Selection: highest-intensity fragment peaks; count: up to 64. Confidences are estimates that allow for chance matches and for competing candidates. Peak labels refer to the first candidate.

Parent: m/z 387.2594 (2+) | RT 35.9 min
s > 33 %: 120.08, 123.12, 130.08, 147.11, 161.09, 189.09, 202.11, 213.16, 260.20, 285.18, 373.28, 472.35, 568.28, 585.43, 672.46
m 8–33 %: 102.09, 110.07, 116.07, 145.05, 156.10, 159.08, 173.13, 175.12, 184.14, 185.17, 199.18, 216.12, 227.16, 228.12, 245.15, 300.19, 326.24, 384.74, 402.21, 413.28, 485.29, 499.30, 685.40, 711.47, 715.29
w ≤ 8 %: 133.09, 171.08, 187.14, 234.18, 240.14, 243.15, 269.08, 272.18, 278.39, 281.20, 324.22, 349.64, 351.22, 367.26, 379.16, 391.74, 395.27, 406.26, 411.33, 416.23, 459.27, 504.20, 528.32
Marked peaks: [(147.11, "y1"), (161.09, "a2"), (171.08, "b2-18"), (189.09, "b2"), (260.20, "y2"), (300.19, "internal SIV"), (326.24, "internal IVL"), (373.28, "y3"), (413.28, "internal SIVL"), (472.35, "y4"), (585.43, "y5"), (672.46, "y6")]
Top candidate: TSIVLIK
ID confidence: about even, 60%
Other possibilities: TSIVIIK [about even, 40%]
The I/L forms fit the peaks equally well.

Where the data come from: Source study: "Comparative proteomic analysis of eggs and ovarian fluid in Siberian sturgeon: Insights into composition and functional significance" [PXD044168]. The sample comes from Acipenser baerii. Protease for the digest: trypsin. The instrument was Orbitrap Exploris 480.